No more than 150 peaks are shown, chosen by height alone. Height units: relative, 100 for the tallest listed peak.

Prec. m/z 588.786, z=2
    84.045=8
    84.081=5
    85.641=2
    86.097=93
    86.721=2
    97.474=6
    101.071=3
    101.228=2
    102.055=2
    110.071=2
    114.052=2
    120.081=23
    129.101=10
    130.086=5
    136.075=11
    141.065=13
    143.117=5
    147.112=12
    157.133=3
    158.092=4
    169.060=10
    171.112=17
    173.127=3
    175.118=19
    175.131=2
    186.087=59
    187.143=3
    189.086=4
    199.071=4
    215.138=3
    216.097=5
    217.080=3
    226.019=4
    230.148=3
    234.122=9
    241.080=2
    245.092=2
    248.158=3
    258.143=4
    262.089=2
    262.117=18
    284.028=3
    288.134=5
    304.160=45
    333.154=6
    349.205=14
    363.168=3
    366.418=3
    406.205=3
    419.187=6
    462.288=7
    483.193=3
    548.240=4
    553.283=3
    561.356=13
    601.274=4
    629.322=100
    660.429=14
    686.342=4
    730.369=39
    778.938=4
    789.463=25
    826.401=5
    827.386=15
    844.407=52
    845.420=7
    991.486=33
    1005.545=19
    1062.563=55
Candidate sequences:
1. ANFNTPLDER (0.99)
PTMs: none; Formula: C50H77N15O18; Calculated monoisotopic mass: 1175.5571 Da; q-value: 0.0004; Order taken from the database: A1-N2, P6-L7
Marked peaks: 175.118 y1 +R, 304.160 y2 +E, 419.187 y3 +D, 629.322 y5 +PL, 730.369 y6 +T, 844.407 y7 +N, 991.486 y8 +F, 186.087 b2 +AN, 333.154 b3 +F, 548.240 b5 +NT, 826.401 y7-H2O, 827.386 y7-NH3, 169.060 b2-NH3, 158.092 a2, 216.097 int NT, 234.122 int NF-CO, 262.117 int NF, 84.045 imm(E-H2O), 86.097 imm(L/I), 102.055 imm(E), 120.081 imm(F)
Probably mixed in: IGSEEVVLTTK [z=2] - 147.112 y1, 171.112 b2, 248.158 y2, 258.143 b3, 349.205 y3, 462.288 y4, 561.356 y5, 660.429 y6, 789.463 y7, 1005.545 y9, 1062.563 y10

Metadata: Sample: Paramecium tetraurelia. Digestion of the proteins employed trypsin. MS instrument: timsTOF Pro 2.